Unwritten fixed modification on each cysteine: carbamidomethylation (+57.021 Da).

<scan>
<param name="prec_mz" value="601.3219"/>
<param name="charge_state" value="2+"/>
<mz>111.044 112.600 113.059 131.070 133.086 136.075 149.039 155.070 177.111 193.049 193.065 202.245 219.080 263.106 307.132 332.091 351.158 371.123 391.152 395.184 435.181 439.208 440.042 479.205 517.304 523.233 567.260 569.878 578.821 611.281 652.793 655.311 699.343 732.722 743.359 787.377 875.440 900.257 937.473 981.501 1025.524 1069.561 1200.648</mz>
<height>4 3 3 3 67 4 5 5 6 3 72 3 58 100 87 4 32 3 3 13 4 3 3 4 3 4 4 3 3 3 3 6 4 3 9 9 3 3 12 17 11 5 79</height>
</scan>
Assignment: FDGFVLYGKR (tentative, 60%) / something else (tentative, 40%)
Neutral mass: 1200.629 Da
Annotated peaks:
263.11: b2
136.08: immonium Y

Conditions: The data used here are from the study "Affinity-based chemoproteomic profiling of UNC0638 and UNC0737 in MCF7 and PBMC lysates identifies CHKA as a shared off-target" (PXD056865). The analysed material came from Homo sapiens. Affinity-based chemoproteomics was used to find protein targets of the G9a/GLP inhibitor UNC0638 and its inactive control UNC0737. A biotinylated UNC0638 analogue on streptavidin beads enriched binders from MCF7 or PBMC lysates pre-incubated with DMSO, UNC0638 or UNC0737 as competitors. Sample conditions: strain: peripheral blood mononuclear cells; material: whole cell lysate; extract: affinity pull-down on immobilised UNC0965 (biotinylated UNC0638). Digestion: trypsin. The instrument was Q Exactive. The peak lists were processed by MaxQuant, which moves fragments of known charge to their 1+ m/z.